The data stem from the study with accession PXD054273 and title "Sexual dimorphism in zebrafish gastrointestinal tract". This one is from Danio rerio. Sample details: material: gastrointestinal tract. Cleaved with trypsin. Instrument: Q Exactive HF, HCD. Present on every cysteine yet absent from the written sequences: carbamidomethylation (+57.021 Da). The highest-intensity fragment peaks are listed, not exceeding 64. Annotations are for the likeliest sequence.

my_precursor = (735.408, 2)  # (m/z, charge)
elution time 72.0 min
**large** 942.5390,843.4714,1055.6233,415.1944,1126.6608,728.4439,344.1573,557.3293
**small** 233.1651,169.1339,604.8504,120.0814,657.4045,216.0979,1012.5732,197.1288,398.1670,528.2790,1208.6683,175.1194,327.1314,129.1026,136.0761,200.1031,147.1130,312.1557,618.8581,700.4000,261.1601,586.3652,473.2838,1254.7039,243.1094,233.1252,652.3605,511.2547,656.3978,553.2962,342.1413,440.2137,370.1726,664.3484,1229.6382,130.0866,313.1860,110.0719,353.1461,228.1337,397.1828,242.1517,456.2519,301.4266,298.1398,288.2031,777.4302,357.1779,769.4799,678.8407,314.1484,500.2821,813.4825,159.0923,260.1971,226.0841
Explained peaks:
942.54,y9
843.47,y8
1055.62,y10
415.19,b4
1126.66,y11
728.44,y7
344.16,b3
657.40,y6
216.10,b2
398.17,b4-NH3
528.28,b5
175.12,y1
327.13,b3-NH3
200.10,internal QA
618.86,y12-H2O++
586.37,y5
473.28,y4
243.11,internal NQ
511.25,b5-NH3
313.19,internal QAI
228.13,internal LN
397.18,b4-H2O
288.20,y2
357.18,internal VDAA
314.15,internal NQA
500.28,a5
First choice: TNQAIVDAALNALR [firm, 99%]
PTMs: none | Molecular formula: C62H108N20O21 | Matched intensity: 63% | Backbone bonds with an ion: 11 of 13 | Protein: Protein disulfide-isomerase A6 (pdia6, Q803F3) | Location: 119-132 | Precursor neutral mass: 1468.801 Da | Order taken from the database: T1-N2, N11-A12
Likely interfering peptide: IFPVDQLVPEAIK (2+), giving y1 147.11, y2 260.20, b2 261.16, y5 557.33, y6 656.40, y7 769.48, y9 1012.57